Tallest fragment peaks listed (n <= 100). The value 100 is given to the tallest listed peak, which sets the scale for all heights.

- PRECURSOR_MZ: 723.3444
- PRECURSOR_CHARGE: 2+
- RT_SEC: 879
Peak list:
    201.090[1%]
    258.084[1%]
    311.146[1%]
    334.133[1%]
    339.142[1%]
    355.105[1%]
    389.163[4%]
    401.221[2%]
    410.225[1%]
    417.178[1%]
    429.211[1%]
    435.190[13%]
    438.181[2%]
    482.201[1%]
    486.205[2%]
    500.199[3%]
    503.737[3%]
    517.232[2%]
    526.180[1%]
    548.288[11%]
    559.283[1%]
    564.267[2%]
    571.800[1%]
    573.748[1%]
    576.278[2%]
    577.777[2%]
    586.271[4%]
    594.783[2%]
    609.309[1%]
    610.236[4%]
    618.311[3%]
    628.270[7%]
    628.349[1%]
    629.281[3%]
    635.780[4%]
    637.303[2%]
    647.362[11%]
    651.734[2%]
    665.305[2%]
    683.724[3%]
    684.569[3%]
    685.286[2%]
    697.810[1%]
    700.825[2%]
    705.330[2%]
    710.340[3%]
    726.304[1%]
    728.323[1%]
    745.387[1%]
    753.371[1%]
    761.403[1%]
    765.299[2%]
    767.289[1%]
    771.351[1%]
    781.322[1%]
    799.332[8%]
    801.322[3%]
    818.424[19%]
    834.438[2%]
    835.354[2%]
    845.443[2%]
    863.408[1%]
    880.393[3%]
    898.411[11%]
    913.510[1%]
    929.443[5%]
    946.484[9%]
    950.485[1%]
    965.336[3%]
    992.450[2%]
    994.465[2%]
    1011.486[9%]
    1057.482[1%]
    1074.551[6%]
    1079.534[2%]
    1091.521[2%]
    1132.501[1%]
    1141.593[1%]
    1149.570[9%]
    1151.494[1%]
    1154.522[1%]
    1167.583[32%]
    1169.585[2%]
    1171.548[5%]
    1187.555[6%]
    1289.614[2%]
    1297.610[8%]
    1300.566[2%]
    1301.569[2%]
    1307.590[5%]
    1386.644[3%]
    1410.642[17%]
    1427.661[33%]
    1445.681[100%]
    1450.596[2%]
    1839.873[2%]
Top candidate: (ac)-NTNQQGNVIRME
Est. probability: 85%
PTMs: acetylation on the N-terminus
Monoisotopic mass: 1444.6729 Da
Mass error: +0.9 ppm
Share of listed intensity explained: 56%
Bonds covered: 10 of 11
Protein: Leucine-rich repeat flightless-interacting protein 2 (flap-1, Q8MQ17)
Stretches of unproven order: M11-E12
Marked peaks: b4-H2O = 482.201, y4 = 548.288, y10-NH3²⁺ = 586.271, y10²⁺ = 594.783, b5 = 628.270, y5 = 647.362, b6 = 685.286, y6 = 761.403, b7-H2O = 781.322, b7 = 799.332, y7 = 818.424, b8-H2O = 880.393, b8 = 898.411, y8-NH3 = 929.443, y8 = 946.484, b9-NH3 = 994.465, b9 = 1011.486, y9 = 1074.551, b10-H2O = 1149.570, b10 = 1167.583, y10-NH3 = 1171.548, y11 = 1289.614, precursor = 1445.681

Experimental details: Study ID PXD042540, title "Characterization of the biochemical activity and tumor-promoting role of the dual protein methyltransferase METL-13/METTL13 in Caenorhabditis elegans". Sampled organism(s): Caenorhabditis elegans. Proteins were proteolysed with Glu-C.